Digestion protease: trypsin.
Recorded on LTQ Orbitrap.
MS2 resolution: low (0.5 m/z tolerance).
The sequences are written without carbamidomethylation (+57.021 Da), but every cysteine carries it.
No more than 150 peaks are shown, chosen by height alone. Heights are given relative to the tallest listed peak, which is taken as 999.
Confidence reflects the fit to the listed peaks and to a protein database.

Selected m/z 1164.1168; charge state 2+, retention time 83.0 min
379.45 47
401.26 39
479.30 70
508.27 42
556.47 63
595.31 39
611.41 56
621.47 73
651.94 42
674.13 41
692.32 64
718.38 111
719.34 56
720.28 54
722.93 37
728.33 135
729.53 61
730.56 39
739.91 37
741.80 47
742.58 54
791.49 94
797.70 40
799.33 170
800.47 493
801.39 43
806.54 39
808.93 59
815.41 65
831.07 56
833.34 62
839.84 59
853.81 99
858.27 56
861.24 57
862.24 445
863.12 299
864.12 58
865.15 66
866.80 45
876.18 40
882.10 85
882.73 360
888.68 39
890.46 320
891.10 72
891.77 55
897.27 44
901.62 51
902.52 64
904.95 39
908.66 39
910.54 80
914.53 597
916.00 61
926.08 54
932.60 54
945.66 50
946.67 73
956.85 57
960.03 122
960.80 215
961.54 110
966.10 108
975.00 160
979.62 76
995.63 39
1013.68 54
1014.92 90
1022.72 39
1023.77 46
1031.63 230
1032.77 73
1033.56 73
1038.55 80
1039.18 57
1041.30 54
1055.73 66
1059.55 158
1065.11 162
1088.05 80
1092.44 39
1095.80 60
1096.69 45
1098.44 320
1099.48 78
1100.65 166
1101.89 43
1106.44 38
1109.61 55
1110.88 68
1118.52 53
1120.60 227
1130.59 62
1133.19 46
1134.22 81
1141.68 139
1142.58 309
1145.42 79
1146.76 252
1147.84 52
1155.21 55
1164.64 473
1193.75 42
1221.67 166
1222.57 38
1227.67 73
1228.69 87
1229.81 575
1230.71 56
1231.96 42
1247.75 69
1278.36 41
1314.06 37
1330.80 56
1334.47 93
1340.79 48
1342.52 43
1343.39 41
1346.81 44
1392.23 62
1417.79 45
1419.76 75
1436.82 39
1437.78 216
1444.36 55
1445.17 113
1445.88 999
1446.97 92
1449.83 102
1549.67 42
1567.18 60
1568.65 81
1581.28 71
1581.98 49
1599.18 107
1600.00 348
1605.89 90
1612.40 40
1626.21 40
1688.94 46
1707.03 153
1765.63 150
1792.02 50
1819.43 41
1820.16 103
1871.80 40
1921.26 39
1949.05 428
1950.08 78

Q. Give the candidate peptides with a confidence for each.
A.
1. VVWDLDR(+6)PLETDCTLELLK(+6) | near certain

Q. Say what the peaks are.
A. b12 1445.88, y15^2 914.53, b10 1229.81, y13^2 800.47, b16 1949.05, y7 882.73, y13 1600.00, b7 890.46, y9 1098.44, b17^2 1031.63, y12 1437.78, b9 1100.65, y17^2 1065.11, b16^2 975.00, b14 1707.03, b6 728.33, b15 1820.16, b12 13C 1446.97, b13 1605.89, b15^2 910.54, y9 13C 1099.48, b16 13C 1950.08, y8-H2O 979.62, y12-H2O 1419.76, y5 621.47, y10 1227.67, b6 13C 729.53, b11 1330.80, b10 13C 1230.71, y13-H2O 1581.98, y11 1340.79, y3 379.45, b14-H2O 1688.94

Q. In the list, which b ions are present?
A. b6, b7, b9, b10, b11, b12, b13, b14, b15, b16 and b17.

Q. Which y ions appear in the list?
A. y3, y5, y7, y9, y10, y11, y12, y13, y15 and y17.